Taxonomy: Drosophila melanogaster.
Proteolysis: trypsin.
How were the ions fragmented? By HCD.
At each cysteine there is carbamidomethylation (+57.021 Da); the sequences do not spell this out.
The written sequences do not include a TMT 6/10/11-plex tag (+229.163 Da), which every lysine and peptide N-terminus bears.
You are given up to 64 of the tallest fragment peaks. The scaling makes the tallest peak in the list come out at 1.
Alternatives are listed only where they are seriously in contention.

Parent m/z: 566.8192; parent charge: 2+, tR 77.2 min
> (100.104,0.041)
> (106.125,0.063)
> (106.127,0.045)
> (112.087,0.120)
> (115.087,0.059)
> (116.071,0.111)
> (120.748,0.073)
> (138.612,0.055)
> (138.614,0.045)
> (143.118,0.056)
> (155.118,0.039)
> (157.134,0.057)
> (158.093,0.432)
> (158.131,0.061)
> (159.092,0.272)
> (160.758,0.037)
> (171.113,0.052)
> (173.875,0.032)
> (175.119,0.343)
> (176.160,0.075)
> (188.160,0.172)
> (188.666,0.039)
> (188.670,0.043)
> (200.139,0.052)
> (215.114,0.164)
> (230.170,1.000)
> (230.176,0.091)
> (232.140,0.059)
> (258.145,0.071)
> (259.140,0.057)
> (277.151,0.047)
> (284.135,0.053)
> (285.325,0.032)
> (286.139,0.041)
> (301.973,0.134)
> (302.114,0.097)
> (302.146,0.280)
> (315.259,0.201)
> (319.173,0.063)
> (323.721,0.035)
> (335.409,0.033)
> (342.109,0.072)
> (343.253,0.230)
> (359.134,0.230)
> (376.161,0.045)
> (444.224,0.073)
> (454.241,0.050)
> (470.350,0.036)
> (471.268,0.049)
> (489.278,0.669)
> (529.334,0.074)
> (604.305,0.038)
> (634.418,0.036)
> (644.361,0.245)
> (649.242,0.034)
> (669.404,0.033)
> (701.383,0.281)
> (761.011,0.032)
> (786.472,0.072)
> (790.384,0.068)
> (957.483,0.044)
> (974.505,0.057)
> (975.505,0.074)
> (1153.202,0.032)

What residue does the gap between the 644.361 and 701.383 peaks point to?
For a gap of 57.022, the match is glycine (G), with residue mass 57.021.

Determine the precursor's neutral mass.
Mass (neutral) 1131.624 Da, computed as (m/z − 1.00728) × 2.

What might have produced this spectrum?
IWDGISGR
Est. probability: 0.99

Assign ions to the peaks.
[(112.087, "imm R-NH3"), (143.118, "internal GI-CO"), (158.093, "y1-NH3"), (159.092, "imm W"), (171.113, "internal GI"), (175.119, "y1"), (215.114, "y2-NH3"), (230.170, "intact tag"), (232.140, "y2"), (258.145, "internal GIS"), (286.139, "internal DGI"), (302.114, "internal WD"), (302.146, "y3-NH3"), (315.259, "a1"), (319.173, "y3"), (343.253, "b1"), (359.134, "internal WDG"), (471.268, "y5-H2O"), (489.278, "y5"), (529.334, "b2"), (604.305, "y6"), (644.361, "b3"), (701.383, "b4"), (790.384, "y7")]

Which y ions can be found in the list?
y1, y2, y3, y5, y6 and y7.

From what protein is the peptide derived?
Cleavage stimulation factor subunit 1 (CstF50, Q9V9V0), residues 281 to 288.

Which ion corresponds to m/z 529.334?
For m/z 529.334, the assignment is b2: the first 2 residues (IW), charge 1+.

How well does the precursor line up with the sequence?
Error -0.1 ppm vs. calculated m/z 566.8193.